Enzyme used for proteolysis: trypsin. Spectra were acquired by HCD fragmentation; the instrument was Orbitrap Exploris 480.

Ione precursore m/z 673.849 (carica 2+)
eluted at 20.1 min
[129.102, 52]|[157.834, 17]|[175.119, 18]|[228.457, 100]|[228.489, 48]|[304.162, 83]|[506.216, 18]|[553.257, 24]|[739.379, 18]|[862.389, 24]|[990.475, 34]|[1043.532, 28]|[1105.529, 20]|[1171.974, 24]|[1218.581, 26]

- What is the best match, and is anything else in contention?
  KLDKENLSDER
ID confidence: 0.99

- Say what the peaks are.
  - 175.119: y1
- 304.162: y2
- 506.216: y4
- 553.257: y9^2+
- 862.389: y7
- 990.475: y8
- 1043.532: b9
- 1105.529: y9
- 1218.581: y10

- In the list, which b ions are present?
  b9.

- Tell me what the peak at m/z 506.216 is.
  m/z 506.216 is labelled y4, which refers to the last 4 residues (SDER), charge 1+.

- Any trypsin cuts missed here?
  2 in total, after K1 and K4.

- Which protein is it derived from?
  Regulator of nonsense transcripts 3B (UPF3B, Q9BZI7), residues 303 to 313.